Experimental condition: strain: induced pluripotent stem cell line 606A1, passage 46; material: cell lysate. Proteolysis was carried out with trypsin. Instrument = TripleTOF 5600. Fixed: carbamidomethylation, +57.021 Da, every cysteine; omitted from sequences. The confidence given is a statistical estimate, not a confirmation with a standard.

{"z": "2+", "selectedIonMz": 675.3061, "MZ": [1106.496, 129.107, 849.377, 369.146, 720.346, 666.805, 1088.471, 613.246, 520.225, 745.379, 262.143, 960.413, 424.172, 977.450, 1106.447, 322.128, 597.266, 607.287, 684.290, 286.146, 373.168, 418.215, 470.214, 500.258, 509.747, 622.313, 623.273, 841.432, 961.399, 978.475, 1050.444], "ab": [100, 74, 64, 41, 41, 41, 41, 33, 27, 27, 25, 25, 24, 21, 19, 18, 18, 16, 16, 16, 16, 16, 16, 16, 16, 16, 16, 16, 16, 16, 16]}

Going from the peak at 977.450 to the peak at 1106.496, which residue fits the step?
Gap: 129.046 | Match: glutamate (E) | Residue mass: 129.043

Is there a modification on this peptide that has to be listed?
No, none.

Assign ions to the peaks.
262.143: y2+ +DK
520.225: y4+ +EE
720.346: y6+ +LS
849.377: y7+ +E
977.450: y8+ +Q
1106.496: y9+ +E
373.168: b3+ +DKE
1088.471: b9+
960.413: y8-NH3+
613.246: b5-NH3+
666.805: prec-NH3++

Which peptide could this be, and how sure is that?
DKEQELSEEDK, probability 0.99

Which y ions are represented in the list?
y2, y4, y6, y7, y8 and y9.

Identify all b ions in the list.
b3 and b9.

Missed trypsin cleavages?
Uncut after K2; total 1.

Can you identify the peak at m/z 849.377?
m/z 849.377 is identified as y7+, representing the last 7 residues (ELSEEDK), charge 1+.